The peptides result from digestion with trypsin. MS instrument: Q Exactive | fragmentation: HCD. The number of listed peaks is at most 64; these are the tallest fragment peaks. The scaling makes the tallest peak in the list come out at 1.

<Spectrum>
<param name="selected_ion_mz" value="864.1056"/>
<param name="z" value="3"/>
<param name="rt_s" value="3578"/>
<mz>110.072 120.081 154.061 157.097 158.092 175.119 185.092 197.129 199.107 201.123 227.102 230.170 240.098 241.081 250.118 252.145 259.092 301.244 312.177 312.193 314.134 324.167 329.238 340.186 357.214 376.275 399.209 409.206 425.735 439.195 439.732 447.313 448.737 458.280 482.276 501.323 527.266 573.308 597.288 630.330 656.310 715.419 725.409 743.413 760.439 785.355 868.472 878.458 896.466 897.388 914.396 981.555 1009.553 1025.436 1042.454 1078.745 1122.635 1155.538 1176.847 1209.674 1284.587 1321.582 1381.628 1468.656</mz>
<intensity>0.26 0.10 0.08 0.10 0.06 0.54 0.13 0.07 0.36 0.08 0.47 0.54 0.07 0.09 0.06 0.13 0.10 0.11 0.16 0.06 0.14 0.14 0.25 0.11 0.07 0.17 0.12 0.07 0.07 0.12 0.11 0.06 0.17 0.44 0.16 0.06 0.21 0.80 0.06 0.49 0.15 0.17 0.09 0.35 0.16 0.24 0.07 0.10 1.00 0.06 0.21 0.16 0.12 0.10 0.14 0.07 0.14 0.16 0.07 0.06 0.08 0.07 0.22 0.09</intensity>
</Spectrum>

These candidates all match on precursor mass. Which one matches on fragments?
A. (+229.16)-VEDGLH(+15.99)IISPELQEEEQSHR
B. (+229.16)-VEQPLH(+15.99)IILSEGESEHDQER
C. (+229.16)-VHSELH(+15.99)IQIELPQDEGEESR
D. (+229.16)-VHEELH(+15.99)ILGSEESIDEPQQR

Answer A: (+229.16)-VEDGLH(+15.99)IISPELQEEEQSHR. Matched b and y ions: 22 for A, 3 for B, 2 for C and 2 for D.

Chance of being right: 0.90
Fragment ions:
175.119 → y1
312.177 → y2
399.209 → y3
527.266 → y4
656.310 → y5
785.355 → y6
914.396 → y7
1042.454 → y8
1155.538 → y9
1284.587 → y10
1381.628 → y11
1468.656 → y12
329.238 → b1
458.280 → b2
573.308 → b3
630.330 → b4
743.413 → b5
896.466 → b6
448.737 → b6^2+
1009.553 → b7
1122.635 → b8
1209.674 → b9
158.092 → y1-NH3
1025.436 → y8-NH3
725.409 → b5-H2O
878.458 → b6-H2O
439.732 → b6-H2O^2+
301.244 → a1
715.419 → a5
868.472 → a6
981.555 → a7
157.097 → internal SP-CO
185.092 → internal SP
199.107 → internal PE-CO
201.123 → internal IS
227.102 → internal PE
241.081 → internal EE-H2O
259.092 → internal EE
314.134 → internal SPE
324.167 → internal GLH(+15.99)
340.186 → internal PEL
439.195 → internal DGLH(+15.99)
597.288 → internal PELQE
110.072 → imm(H)
230.170 → cleaved tag